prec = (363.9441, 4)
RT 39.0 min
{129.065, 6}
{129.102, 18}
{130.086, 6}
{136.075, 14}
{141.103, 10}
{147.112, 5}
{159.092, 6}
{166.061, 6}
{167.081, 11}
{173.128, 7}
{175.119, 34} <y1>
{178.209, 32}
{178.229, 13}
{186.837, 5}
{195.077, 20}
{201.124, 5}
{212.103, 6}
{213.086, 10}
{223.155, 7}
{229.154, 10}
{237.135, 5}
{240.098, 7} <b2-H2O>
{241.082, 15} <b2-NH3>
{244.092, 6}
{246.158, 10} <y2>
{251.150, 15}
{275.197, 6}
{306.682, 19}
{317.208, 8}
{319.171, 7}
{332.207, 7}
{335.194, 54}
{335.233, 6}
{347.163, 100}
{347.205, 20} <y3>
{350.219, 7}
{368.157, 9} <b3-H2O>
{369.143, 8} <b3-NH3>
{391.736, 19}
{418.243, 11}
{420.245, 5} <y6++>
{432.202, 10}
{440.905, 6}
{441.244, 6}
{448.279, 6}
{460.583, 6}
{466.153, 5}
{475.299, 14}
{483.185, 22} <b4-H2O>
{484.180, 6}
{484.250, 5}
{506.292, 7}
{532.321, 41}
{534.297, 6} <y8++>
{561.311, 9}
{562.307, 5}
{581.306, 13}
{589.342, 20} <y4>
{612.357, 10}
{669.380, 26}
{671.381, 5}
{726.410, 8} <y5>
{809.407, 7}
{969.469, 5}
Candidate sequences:
  QEQDLLHK[+114.0429]TAR, very high
PTMs: a diglycine remnant of ubiquitin on K8
Formula: C60H101N21O21
Error: -0.5 ppm
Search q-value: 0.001
Organism: Homo sapiens
Neutral mass: 1451.747 Da
Stretches of unproven order: Q1-Q3, D4-L5

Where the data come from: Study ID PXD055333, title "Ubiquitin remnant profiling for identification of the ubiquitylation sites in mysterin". Derived from Homo sapiens. The sample: strain: HEK293T; material: cells; genotype: mysterin RING finger mutant (H4014N) overexpression; extract: K-ε-GG ubiquitin remnant peptide enrichment. Digested with trypsin. Acquisition details: instrument Orbitrap Fusion Lumos, fragmentation HCD.